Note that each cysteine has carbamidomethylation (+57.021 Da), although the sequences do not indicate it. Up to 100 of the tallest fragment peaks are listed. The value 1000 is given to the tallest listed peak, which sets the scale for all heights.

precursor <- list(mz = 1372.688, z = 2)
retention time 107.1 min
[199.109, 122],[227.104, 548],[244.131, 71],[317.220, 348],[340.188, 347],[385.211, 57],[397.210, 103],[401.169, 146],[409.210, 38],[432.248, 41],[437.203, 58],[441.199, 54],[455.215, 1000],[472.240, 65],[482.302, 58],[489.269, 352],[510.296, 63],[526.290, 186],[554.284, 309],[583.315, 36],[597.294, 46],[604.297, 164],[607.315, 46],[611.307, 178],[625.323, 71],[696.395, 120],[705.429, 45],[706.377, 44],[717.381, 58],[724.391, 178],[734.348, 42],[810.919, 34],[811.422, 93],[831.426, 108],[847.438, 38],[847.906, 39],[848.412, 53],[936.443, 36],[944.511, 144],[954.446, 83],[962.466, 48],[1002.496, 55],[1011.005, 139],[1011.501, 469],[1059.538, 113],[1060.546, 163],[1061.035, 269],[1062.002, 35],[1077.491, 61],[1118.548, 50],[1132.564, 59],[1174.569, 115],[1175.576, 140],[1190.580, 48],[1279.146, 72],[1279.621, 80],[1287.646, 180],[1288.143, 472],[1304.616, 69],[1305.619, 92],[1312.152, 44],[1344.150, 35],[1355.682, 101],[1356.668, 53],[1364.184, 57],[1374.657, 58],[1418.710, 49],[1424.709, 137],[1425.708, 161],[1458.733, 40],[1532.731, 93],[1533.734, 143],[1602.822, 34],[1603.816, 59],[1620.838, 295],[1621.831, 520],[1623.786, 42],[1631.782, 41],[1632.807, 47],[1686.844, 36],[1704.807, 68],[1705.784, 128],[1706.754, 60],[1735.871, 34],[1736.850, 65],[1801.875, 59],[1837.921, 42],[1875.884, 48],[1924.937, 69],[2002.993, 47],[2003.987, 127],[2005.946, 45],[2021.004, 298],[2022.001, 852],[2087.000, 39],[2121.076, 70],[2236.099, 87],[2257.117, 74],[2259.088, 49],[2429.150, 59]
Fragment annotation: 317.220 y3, 432.248 y4, 489.269 y5, 604.297 y6, 717.381 y7, 831.426 y8, 944.511 y9, 1059.538 y10, 1174.569 y11, 1287.646 y12, 1424.709 y13, 1620.838 y15, 810.919 y15^2+, 1735.871 y16, 962.466 y18^2+, 2021.004 y19, 1011.005 y19^2+, 397.210 b4, 510.296 b5, 625.323 b6, 724.391 b7, 472.240 y5-17, 1602.822 y15-18, 1603.816 y15-17, 2002.993 y19-18, 1002.496 y19-17^2+, 607.315 b6-18, 706.377 b7-18, 482.302 a5, 696.395 a7, 1364.184 parent-17^2+, 340.188 IPE internal, 385.211 VPST internal, 401.169 PSTD internal, 455.215 PELD internal, 554.284 PELDV internal, 597.294 PSTDPV internal, 1175.576 y11 isotope, 1425.708 y13 isotope, 1621.831 y15 isotope
Peptide: GIPELDVPSTDPVHLDDINIDGN[Deamidated]GLK (good)
Modified residues: deamidation on N23
Chemical formula: C119H190N30O44
Calculated mass: 2743.3552 Da
Intensity explained: 50%
Protein match: Juvenile hormone binding protein (brP2095, Q402D4)
Species: Bombyx mori
Observed mass: 2743.361 Da
Stretches of unproven order: G1-E4, S9-T10, P12-V13, G24-K26

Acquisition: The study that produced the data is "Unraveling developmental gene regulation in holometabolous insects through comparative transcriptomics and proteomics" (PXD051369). The sample under study is from Bombyx mori. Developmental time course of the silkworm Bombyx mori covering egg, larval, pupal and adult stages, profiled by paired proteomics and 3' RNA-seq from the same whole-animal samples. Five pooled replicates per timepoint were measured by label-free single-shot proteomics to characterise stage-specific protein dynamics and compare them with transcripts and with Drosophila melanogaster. Experimental condition: material: whole animal; time: pupa, day 3 post-pupation; stage: pupa. The protease here was trypsin. MS2 spectra: HCD, acquired on Orbitrap Exploris 480.